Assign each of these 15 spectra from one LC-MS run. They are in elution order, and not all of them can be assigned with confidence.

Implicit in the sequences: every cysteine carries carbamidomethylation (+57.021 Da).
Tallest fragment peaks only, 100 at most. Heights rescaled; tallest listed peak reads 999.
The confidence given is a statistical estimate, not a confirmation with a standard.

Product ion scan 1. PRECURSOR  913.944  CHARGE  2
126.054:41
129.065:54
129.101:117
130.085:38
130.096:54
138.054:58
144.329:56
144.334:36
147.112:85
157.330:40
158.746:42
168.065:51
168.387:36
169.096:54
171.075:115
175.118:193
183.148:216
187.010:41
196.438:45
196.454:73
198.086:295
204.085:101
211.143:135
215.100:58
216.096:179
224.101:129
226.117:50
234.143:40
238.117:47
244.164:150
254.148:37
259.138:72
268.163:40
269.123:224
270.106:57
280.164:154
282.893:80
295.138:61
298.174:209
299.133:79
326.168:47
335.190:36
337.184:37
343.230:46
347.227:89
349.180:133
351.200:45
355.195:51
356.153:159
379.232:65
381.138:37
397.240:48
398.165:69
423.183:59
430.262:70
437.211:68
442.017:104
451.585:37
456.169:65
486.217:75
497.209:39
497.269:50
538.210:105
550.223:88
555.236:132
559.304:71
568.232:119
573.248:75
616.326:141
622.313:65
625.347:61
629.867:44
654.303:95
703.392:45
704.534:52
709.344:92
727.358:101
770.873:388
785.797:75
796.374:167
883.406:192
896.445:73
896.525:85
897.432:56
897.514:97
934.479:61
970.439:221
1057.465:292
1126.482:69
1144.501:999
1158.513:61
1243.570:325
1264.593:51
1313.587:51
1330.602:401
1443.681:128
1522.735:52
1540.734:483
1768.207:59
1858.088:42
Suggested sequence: GASAPLSVSSSSSSSSVSSR (confidence 0.99)
Explained peaks: {"b2": 129.07, "AP internal": 169.10, "y1": 175.12, "PL-CO internal": 183.15, "b3-H2O": 198.09, "PL internal": 211.14, "b3": 216.10, "b4-H2O": 269.12, "PLS-H2O internal": 280.16, "PLS internal": 298.17, "y3": 349.18, "PLSV internal": 397.24, "b6": 497.27, "y6": 622.31, "y7": 709.34, "y16++": 770.87, "y8": 796.37, "y9": 883.41, "y10": 970.44, "y11": 1057.47, "y12-H2O": 1126.48, "y12": 1144.50, "y13": 1243.57, "y14": 1330.60, "y15": 1443.68, "y16-H2O": 1522.74, "y16": 1540.73}

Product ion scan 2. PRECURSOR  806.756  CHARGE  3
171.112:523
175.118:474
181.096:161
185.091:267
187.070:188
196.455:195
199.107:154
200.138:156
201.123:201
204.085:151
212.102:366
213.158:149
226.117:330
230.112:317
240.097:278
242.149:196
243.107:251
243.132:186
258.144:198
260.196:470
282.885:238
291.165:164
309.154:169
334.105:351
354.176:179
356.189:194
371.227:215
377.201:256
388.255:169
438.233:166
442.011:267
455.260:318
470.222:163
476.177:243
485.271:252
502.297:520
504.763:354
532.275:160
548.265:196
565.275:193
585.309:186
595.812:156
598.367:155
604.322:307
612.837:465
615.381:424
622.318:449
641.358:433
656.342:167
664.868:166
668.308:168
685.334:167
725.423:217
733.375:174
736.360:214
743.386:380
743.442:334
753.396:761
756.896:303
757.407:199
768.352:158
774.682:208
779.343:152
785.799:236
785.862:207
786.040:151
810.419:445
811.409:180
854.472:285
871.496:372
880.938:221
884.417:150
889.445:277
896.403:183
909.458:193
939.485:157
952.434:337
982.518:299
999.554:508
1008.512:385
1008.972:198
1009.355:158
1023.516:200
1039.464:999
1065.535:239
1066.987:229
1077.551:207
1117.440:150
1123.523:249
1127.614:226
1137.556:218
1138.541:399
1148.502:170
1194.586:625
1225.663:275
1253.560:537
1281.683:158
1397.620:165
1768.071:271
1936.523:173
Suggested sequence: SVKPAGTPGGGGGGGGPQQQQLNQIK (confidence 0.99)
Explained peaks: {"PGG internal": 212.10, "PAG internal": 226.12, "AGT internal": 230.11, "b5++": 242.15, "y2": 260.20, "PQQ internal": 354.18, "QLN internal": 356.19, "y3-NH3": 371.23, "y3": 388.26, "y4-NH3": 485.27, "y4": 502.30, "y10-NH3++": 604.32, "y10++": 612.84, "y5": 615.38, "b7": 641.36, "y6": 743.44, "y7-NH3": 854.47, "y7": 871.50, "y19-NH3++": 880.94, "y19++": 889.45, "y8-NH3": 982.52, "y8": 999.55, "b13": 1023.52, "y9": 1127.61, "b15": 1137.56, "b16": 1194.59, "y11": 1281.68}

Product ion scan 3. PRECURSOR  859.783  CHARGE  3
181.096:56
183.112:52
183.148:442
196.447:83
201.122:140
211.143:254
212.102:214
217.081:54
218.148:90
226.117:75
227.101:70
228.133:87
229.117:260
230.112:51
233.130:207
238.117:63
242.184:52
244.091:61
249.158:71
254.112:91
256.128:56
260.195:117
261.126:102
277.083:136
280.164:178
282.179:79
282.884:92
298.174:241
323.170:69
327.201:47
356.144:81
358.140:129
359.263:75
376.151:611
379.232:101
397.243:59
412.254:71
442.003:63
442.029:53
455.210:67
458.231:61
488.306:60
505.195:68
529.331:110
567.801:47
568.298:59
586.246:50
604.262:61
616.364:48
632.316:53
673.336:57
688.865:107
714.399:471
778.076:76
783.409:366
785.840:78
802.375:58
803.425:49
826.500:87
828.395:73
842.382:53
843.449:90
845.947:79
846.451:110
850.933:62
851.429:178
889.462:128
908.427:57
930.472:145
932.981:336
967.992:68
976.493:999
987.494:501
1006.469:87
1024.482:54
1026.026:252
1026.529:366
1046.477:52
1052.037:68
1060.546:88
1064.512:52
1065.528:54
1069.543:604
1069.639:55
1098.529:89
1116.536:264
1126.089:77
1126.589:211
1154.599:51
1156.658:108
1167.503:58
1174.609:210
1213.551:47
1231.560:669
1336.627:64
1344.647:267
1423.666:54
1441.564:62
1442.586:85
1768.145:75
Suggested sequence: ASAPLSVSSSSSSSSVSSRPLSPTLAK (confidence 0.99)
Explained peaks: {"y2-NH3": 201.12, "b3-H2O": 212.10, "y2": 218.15, "b3": 230.11, "SAP-H2O internal": 238.12, "SAP internal": 256.13, "PLS-H2O internal": 280.16, "APL internal": 282.18, "PLS internal": 298.17, "PLSV internal": 397.24, "y5": 529.33, "y6": 616.36, "y24+++": 783.41, "y8": 826.50, "y17++": 845.95, "y17++ iso1": 846.45, "y18++": 889.46, "y19++": 932.98, "y20++": 976.49, "y21++": 1026.03, "y21++ iso1": 1026.53, "y22-H2O++": 1060.55, "y22++": 1069.54, "y10": 1069.64, "y23++": 1126.09, "y11": 1156.66, "y24++": 1174.61}

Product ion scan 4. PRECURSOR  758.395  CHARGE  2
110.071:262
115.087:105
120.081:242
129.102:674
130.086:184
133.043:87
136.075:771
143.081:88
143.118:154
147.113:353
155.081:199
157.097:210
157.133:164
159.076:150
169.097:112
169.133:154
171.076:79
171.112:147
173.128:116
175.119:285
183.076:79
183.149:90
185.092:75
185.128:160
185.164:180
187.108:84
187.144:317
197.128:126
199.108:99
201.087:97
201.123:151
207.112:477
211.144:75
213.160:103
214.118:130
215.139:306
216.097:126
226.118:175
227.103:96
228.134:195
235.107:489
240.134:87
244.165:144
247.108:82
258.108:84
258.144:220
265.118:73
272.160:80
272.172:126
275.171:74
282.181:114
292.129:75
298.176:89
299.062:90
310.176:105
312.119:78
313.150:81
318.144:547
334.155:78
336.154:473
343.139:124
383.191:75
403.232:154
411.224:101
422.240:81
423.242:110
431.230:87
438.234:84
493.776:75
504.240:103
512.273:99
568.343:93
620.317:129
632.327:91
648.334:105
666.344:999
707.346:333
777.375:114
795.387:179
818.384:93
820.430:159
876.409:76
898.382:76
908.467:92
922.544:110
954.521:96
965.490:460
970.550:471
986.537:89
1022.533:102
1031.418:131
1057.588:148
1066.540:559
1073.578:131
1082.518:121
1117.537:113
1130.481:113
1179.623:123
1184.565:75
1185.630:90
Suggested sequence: AYTITGLEPGTTYK picked at isotope +1 (confidence 0.99)
Explained peaks: {"y1-H2O": 129.10, "y1-NH3": 130.09, "immonium Y": 136.08, "y1": 147.11, "a2": 207.11, "b2": 235.11, "ITG internal": 272.16, "y2": 310.18, "b3-H2O": 318.14, "b3": 336.15, "y3": 411.22, "b4-H2O": 431.23, "y4": 512.27, "y12-NH3++": 632.33, "y6-H2O": 648.33, "y6": 666.34, "y7-H2O": 777.38, "y7": 795.39, "y8": 908.47, "y9": 965.49, "y10": 1066.54, "y11": 1179.62}

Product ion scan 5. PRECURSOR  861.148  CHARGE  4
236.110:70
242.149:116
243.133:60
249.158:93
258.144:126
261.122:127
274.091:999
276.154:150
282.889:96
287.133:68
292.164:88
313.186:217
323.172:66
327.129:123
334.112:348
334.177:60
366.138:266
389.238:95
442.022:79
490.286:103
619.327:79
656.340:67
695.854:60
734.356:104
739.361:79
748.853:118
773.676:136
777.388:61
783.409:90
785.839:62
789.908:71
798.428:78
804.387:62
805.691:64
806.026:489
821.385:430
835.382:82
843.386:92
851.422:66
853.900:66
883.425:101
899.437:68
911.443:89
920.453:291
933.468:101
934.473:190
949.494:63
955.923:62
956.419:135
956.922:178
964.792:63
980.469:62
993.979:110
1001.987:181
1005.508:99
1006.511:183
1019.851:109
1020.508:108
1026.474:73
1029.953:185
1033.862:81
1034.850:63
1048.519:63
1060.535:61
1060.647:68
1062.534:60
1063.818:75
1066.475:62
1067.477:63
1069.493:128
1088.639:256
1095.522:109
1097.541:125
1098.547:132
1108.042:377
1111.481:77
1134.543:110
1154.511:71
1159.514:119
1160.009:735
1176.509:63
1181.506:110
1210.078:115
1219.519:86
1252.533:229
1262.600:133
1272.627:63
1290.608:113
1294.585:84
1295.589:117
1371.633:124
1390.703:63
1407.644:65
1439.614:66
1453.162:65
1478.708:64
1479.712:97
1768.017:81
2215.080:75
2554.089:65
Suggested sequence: SFEGQTDKTEEWYGTQYKQEAISDETIEK picked at isotope +1 (confidence 0.99)
Explained peaks: {"y2-H2O": 258.14, "y2": 276.15, "GQT internal": 287.13, "y3": 389.24, "y4": 490.29, "y5": 619.33, "y12++": 695.85, "y6": 734.36, "y13++": 777.39, "y7": 821.39, "y15-NH3++": 883.43, "y16-H2O++": 911.44, "y16++": 920.45, "y8": 934.47, "y24+++": 964.79, "y17++": 1001.99, "y9": 1005.51, "y9 iso1": 1006.51, "y26+++": 1026.47, "y27+++": 1069.49, "y10": 1134.54, "b11": 1252.53, "y11": 1262.60, "y12": 1390.70}

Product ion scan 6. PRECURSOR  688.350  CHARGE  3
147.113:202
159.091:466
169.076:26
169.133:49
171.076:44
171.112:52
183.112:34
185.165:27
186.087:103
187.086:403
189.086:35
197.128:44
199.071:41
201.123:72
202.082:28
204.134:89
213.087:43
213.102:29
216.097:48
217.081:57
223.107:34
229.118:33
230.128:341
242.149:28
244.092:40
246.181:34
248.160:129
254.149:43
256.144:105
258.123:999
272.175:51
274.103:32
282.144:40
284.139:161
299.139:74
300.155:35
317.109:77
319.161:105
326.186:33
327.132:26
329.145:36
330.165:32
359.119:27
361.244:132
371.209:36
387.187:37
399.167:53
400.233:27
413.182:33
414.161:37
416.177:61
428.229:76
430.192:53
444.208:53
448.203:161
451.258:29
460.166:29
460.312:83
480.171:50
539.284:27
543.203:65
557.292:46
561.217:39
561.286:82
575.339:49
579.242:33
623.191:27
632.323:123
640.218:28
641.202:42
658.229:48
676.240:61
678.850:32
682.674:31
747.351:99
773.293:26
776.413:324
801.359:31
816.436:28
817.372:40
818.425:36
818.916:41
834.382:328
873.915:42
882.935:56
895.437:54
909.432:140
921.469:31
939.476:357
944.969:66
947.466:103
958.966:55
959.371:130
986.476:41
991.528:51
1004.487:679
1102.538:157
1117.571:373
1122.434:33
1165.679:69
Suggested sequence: ANLEAQIAEAEERGELAVK, carrying a sodium ion in place of a proton (+21.982 Da) at an undetermined site (confidence 0.30)
Explained peaks: {"y1": 147.11, "b2": 186.09, "y2": 246.18, "b3-NH3": 282.14, "y8++": 451.26, "p-NH3+++": 682.67, "b15++": 817.37, "b16++": 873.92, "y16++": 882.94, "b17++": 909.43, "y17++": 939.48, "b18++": 958.97}

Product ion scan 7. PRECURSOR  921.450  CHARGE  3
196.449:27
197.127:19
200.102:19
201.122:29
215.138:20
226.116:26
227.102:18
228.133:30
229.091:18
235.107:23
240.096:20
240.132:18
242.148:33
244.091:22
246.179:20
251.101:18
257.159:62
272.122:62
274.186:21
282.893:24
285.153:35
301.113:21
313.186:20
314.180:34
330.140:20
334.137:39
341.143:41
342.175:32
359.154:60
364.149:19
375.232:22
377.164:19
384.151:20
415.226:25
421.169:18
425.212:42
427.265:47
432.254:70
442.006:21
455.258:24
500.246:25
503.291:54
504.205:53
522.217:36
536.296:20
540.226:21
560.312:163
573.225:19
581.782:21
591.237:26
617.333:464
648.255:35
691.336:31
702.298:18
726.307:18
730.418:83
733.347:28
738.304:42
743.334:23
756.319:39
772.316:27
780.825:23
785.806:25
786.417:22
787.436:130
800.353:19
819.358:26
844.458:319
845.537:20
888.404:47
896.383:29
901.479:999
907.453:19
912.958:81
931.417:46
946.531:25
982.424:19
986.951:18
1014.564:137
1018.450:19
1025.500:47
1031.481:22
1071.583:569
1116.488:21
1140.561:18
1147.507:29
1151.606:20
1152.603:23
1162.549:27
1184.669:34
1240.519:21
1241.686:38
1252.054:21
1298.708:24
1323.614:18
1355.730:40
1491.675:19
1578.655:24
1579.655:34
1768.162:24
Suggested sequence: TSTSYSFRSSSGGTGGGIGLGGGLGGAGTVR picked at isotope +1 (confidence 0.99)
Explained peaks: {"TV internal": 201.12, "GGI internal": 228.13, "SF internal": 235.11, "SY internal": 251.10, "y2-NH3": 257.16, "b3-H2O": 272.12, "y2": 274.19, "GGGI internal": 285.15, "b4-H2O": 359.15, "y3": 375.23, "b4": 377.16, "y4-NH3": 415.23, "y4": 432.25, "y5": 503.29, "b5-H2O": 522.22, "y13++": 536.30, "b5": 540.23, "y6": 560.31, "y7": 617.33, "y8": 730.42, "b7-H2O": 756.32, "b17-NH3++": 780.83, "y9": 787.44, "y10": 844.46, "y11": 901.48, "y23-H2O++": 907.45, "y12": 1014.56, "y13": 1071.58, "y14": 1184.67, "y15": 1241.69, "y16": 1298.71, "y17": 1355.73}

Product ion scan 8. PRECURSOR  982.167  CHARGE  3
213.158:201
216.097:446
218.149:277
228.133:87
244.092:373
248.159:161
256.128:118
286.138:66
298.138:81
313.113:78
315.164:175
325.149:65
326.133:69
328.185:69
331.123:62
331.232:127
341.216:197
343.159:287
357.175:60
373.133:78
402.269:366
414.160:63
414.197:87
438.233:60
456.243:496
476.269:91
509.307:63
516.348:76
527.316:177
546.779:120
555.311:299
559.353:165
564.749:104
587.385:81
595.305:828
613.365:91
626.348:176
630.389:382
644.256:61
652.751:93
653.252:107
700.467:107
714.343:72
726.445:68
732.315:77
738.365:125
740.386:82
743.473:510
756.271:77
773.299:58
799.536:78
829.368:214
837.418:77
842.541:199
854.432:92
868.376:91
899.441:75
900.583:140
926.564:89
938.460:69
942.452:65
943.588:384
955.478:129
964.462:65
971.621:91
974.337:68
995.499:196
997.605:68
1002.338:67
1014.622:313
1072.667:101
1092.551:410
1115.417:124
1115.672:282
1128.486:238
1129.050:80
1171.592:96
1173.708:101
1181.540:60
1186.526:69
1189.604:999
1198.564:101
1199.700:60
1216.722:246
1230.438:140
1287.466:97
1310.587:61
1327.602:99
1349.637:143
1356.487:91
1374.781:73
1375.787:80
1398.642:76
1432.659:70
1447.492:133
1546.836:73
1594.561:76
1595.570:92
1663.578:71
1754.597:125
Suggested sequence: LVQDVANNTNEEAGDGTTTATVLAR[+0.9840]AIAK (confidence 0.90)
Explained peaks: {"b2": 213.16, "NT internal": 216.10, "y2": 218.15, "VQ internal": 228.13, "QD internal": 244.09, "DVA internal": 286.14, "GDGT internal": 331.12, "y3": 331.23, "b3": 341.22, "VQD internal": 343.16, "NEE internal": 373.13, "y4": 402.27, "QDVA internal": 414.20, "b4-H2O": 438.23, "b4": 456.24, "a5": 527.32, "b5": 555.31, "y5": 559.35, "y6-NH3": 613.37, "b6": 626.35, "y6": 630.39, "y7-NH3": 726.45, "b7": 740.39, "y7": 743.47, "y8": 842.54, "b8": 854.43, "y9-NH3": 926.56, "b9-NH3": 938.46, "y9": 943.59, "b9": 955.48, "y20++": 995.50, "y10-NH3": 997.61, "y10": 1014.62, "y11": 1115.67, "b11-NH3": 1181.54, "b11": 1198.56, "y12-NH3": 1199.70, "y12": 1216.72, "b12-NH3": 1310.59, "b12": 1327.60, "y14": 1374.78, "y14 iso1": 1375.79, "b13": 1398.64, "y16": 1546.84}

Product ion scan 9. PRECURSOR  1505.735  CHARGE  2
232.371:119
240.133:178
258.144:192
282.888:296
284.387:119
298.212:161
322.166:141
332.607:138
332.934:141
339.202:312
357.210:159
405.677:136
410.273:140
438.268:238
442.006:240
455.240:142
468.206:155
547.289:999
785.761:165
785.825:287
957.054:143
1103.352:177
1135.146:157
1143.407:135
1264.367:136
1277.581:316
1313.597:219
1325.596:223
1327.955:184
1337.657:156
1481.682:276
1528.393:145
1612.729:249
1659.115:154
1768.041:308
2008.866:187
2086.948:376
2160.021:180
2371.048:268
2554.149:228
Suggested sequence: VVVSAPSPDAPMFVMGVNEEKYDPATMK picked at isotope +1 (confidence 0.90)
Explained peaks: {"VSA-H2O internal": 240.13, "VSA internal": 258.14, "b3": 298.21, "VVSA internal": 357.21, "b5-H2O": 438.27, "PSPDA internal": 468.21, "y5": 547.29, "y23++": 1277.58, "y11": 1325.60, "y13": 1481.68, "y14": 1612.73, "y18": 2086.95, "y23": 2554.15}

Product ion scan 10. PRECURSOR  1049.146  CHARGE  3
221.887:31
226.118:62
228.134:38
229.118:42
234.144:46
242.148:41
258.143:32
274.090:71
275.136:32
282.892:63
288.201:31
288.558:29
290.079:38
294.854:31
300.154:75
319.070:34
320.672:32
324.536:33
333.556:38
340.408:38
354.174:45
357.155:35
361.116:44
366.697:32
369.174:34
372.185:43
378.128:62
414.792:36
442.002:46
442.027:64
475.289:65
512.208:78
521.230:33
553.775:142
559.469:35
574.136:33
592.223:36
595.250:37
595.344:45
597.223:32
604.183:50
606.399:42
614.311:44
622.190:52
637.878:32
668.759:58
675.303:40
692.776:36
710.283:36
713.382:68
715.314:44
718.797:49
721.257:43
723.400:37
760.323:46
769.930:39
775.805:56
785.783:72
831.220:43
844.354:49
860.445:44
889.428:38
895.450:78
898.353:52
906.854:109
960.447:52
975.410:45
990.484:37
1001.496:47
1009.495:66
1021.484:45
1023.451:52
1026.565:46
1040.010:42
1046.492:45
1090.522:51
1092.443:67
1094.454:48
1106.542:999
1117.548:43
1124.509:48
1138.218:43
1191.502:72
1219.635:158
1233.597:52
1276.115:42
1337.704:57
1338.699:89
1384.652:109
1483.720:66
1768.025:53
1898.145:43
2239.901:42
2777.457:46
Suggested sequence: CEANM[+15.9949]VGDKEADVDFDIIPNANDTFTVK picked at isotope +1 (confidence 0.90)
Explained peaks: {"b2": 290.08, "b3": 361.12, "DFD internal": 378.13, "PNAND internal": 512.21, "y10++": 553.78, "y5": 595.34, "b5-H2O": 604.18, "b5": 622.19, "b12++": 668.76, "b6": 721.26, "b14++": 775.81, "y8": 895.45, "b16++": 906.85, "y9": 1009.50, "y10": 1106.54, "y20-H2O++": 1117.55, "y11": 1219.64}

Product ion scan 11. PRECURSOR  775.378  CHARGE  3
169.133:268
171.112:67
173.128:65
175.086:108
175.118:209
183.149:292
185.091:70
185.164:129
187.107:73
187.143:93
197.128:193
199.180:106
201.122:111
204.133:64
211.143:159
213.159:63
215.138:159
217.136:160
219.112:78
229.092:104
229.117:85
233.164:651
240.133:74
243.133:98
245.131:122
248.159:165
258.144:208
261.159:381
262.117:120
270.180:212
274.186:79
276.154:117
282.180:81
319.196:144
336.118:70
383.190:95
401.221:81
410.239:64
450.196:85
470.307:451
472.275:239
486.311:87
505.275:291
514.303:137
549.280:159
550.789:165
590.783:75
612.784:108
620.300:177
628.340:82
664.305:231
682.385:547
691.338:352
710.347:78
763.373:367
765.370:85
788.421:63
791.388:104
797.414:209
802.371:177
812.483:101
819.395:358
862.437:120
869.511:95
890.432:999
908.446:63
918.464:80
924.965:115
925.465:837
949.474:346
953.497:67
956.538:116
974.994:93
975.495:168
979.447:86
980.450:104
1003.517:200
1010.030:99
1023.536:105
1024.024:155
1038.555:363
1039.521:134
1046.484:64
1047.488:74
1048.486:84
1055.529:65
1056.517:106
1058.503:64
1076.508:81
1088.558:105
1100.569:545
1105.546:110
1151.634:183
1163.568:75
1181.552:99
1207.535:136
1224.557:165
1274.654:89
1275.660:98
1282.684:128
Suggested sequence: FLYGDR[+0.9840]SGVNNPLAQADWATK (confidence 0.85)
Explained peaks: {"a2": 233.16, "y2": 248.16, "b2": 261.16, "PLA internal": 282.18, "y3": 319.20, "YGD internal": 336.12, "PLAQ internal": 410.24, "y4": 505.28, "y10++": 550.79, "b11++": 612.78, "y5": 620.30, "y6": 691.34, "y7-NH3": 802.37, "y7": 819.40, "y8": 890.43, "b9-NH3": 979.45, "b9-NH3 iso1": 980.45, "y9": 1003.52, "y10": 1100.57, "b11-NH3": 1207.54, "b11": 1224.56}

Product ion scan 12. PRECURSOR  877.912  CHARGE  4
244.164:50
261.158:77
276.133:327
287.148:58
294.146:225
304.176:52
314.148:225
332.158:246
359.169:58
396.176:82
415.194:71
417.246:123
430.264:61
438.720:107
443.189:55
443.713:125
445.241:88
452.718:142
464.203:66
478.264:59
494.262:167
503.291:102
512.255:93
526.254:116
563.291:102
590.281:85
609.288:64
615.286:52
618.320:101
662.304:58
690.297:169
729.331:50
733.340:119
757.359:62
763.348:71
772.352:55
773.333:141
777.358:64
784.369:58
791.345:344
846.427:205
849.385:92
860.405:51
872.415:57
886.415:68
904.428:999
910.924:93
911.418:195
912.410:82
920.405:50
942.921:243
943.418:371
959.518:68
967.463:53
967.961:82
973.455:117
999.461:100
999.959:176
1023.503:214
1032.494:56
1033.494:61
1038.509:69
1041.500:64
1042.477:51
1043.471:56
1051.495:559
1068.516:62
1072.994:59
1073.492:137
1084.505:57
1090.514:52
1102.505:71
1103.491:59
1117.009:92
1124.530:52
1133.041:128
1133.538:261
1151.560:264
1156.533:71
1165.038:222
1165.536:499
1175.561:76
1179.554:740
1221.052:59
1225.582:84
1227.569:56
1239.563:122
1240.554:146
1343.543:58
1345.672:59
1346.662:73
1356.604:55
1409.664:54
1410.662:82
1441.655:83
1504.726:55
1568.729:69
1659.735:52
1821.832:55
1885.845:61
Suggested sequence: FRCPETLFQPSFIGMESAGIHETTYN[+0.9840]SIM[+15.9949]K (confidence 0.55)
Explained peaks: {"LF internal": 261.16, "FQ internal": 276.13, "b2-NH3": 287.15, "y2": 294.15, "b2": 304.18, "PSF-H2O internal": 314.15, "PSF internal": 332.16, "b6++": 396.18, "y4-CH4SO": 430.26, "b7-H2O++": 443.71, "PSFI internal": 445.24, "b7++": 452.72, "b3": 464.20, "y4": 494.26, "b8++": 526.25, "b9++": 590.28, "y5": 609.29, "a5": 662.30, "b5": 690.30, "a6": 763.35, "y6": 772.35, "b6-H2O": 773.33, "y21+++": 777.36, "b6": 791.35, "y15++": 849.39, "b7-H2O": 886.42, "b7": 904.43, "y17-CH4SO++": 911.42, "y17++": 943.42, "b25+++": 967.46, "y18-CH4SO++": 967.96, "y18++": 999.96, "a8": 1023.50, "b8-H2O": 1033.49, "b8": 1051.50, "y19++": 1073.49, "y9": 1103.49, "y20++": 1117.01, "y21-CH4SO++": 1133.54, "a9": 1151.56, "y21-H2O++": 1156.53, "y21++": 1165.54, "b9": 1179.55, "y22-NH3++": 1221.05, "y10": 1240.55, "y12-CH4SO": 1346.66, "y12": 1410.66, "b25-H2O++": 1441.66, "y14-CH4SO": 1504.73, "y14": 1568.73, "y17-CH4SO": 1821.83, "y17": 1885.85}

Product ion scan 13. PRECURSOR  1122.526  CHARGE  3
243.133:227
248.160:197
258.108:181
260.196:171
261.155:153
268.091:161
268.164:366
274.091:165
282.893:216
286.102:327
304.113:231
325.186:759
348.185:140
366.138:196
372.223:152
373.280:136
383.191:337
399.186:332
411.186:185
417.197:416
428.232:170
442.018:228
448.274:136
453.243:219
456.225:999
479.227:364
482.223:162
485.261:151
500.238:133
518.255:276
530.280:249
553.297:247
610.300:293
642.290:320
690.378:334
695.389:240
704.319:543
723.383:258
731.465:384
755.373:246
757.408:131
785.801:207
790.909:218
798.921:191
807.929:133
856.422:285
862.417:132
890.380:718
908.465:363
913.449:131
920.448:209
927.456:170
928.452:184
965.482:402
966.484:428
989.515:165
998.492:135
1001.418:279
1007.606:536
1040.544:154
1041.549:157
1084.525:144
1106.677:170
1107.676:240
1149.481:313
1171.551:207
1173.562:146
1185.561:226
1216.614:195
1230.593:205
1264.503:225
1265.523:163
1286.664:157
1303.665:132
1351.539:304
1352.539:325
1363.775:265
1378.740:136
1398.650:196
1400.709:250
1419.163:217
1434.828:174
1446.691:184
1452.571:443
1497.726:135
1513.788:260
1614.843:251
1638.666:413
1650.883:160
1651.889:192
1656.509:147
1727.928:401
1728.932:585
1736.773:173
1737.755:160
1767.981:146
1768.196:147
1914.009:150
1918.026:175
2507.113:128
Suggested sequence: DSTLIMQLLRDNLTLWTSDNQVEGEDTEE (confidence 0.90)
Explained peaks: {"b3-H2O": 286.10, "b3": 304.11, "b4-H2O": 399.19, "b4": 417.20, "b5": 530.28, "b13++": 757.41, "b14-H2O++": 798.92, "b14++": 807.93, "y11": 1264.50, "b11": 1286.66, "y12": 1351.54, "y12 iso1": 1352.54, "b12": 1400.71, "y13": 1452.57, "b13": 1513.79, "b14": 1614.84, "y14": 1638.67, "b15": 1727.93, "b15 iso1": 1728.93, "b16": 1914.01}

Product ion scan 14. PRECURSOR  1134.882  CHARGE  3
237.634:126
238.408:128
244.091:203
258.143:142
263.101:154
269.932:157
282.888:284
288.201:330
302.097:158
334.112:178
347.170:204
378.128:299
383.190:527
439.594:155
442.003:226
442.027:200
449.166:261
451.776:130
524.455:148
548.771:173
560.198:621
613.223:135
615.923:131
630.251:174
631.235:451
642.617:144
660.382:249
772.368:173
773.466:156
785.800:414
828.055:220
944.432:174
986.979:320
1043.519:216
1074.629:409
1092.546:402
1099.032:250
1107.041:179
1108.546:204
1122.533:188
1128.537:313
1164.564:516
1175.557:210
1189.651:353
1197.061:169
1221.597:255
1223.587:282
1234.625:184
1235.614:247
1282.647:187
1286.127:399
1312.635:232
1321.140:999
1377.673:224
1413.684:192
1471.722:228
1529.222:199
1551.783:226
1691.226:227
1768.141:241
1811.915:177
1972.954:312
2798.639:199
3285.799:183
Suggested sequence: QAFDDAIAELDQLCEDSYKDSTLIMQLLR picked at isotope +1 (confidence 0.90)
Explained peaks: {"y2": 288.20, "DDA internal": 302.10, "b3": 347.17, "FDD internal": 378.13, "AFDD internal": 449.17, "b5-NH3": 560.20, "b6-H2O": 630.25, "b6-NH3": 631.24, "y5": 660.38, "y6": 773.47, "y9": 1074.63, "y18++": 1107.04, "p-H2O+++": 1128.54, "y19++": 1164.56, "y10": 1189.65, "y22-NH3++": 1312.64, "y22++": 1321.14, "y23++": 1377.67, "y15": 1811.92}

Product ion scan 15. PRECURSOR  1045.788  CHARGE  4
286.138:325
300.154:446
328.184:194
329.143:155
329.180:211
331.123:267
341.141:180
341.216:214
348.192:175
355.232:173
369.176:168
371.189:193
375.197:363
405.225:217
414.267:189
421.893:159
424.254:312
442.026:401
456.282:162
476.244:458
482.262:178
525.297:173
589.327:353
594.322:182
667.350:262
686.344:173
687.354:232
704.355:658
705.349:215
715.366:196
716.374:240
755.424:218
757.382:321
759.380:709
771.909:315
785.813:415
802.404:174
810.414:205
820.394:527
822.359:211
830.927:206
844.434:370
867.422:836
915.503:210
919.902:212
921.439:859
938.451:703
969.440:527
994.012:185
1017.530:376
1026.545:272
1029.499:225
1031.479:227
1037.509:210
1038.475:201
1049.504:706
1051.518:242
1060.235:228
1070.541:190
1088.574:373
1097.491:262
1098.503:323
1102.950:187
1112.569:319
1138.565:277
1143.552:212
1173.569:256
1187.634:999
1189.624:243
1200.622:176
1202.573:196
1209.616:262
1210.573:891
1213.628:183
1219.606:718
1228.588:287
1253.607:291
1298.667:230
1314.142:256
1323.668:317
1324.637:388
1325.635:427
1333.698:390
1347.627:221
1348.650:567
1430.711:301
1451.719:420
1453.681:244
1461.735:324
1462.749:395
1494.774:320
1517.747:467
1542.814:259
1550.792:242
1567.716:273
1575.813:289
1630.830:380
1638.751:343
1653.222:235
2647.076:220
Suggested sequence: SFILGRVDEAVSNELGLGELAGLTVANEADSLAYDITNNK picked at isotope +1 (confidence 0.99)
Explained peaks: {"EAV internal": 300.15, "ITN internal": 329.18, "SNE internal": 331.12, "LGLG internal": 341.22, "b3": 348.19, "LAGL internal": 355.23, "GELA internal": 371.19, "y3": 375.20, "y4": 476.24, "y5": 589.33, "b11++": 594.32, "y6-H2O": 686.34, "y6": 704.36, "b14++": 759.38, "b16++": 844.43, "y7": 867.42, "y8-NH3": 921.44, "y8": 938.45, "b19++": 994.01, "b9": 1017.53, "b10": 1088.57, "y10": 1138.57, "b11": 1187.63, "y11": 1253.61, "y12": 1324.64, "y12 iso1": 1325.64, "y13": 1453.68, "b14": 1517.75, "y14": 1567.72, "b15": 1630.83, "y15": 1638.75}

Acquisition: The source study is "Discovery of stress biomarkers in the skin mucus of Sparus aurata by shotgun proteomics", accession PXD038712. Sample source (organism): Sparus aurata. Experimental condition: material: skin mucus; treatment: hypoxia. Proteins were digested with trypsin. These spectra were measured on Q Exactive.